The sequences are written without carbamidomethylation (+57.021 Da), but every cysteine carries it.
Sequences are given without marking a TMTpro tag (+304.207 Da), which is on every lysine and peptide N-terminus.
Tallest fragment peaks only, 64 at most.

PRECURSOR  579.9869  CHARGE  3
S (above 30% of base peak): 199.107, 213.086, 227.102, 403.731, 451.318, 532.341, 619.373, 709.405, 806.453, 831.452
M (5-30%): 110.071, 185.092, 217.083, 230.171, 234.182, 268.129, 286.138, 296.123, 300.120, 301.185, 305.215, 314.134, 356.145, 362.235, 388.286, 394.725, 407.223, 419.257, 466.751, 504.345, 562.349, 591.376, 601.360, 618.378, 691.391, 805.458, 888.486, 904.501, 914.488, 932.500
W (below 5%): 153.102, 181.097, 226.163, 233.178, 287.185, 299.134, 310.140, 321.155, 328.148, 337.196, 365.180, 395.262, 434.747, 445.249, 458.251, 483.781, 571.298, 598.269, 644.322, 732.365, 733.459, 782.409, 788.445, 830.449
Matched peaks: y1 451.318; y1++ 226.163; y3 709.405; y4 806.453; y4++ 403.731; b1 362.235; b2 419.257; b3 532.341; b4 619.373; b6 831.452; b7 932.500; y2-H2O 562.349; y3-H2O 691.391; y4-H2O 788.445; y4-H2O++ 394.725; y5-H2O++ 445.249; b4-H2O 601.360; b7-H2O 914.488; a3 504.345; a4 591.376; a7 904.501; internal TP-H2O 181.097; internal SP 185.092; internal TP 199.107; internal PD 213.086; internal DT 217.083; internal PE 227.102; internal PDT-H2O 296.123; internal SPD 300.120; internal TPE-H2O 310.140; internal PDT 314.134; internal TPE 328.148; internal PEE 356.145; tag ion 305.215
Peptide matches:
- GGLSPDTPEEK: 0.99
Modified residues: only the fixed ones; Chemical formula: C63[13C]14H126N14[15N]4O26; Calculated mass: 1736.9442 Da; Species: Homo sapiens; Neutral mass: 1736.939 Da; Specificity: one end was not made by the enzyme

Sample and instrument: Sample: Homo sapiens. Sample conditions: run type: fraction series; material: spinal cord tissue; extract: high-pH reversed-phase peptide fraction; fraction: 55. Protease: trypsin. Spectra were acquired by HCD fragmentation; the instrument was Orbitrap Astral.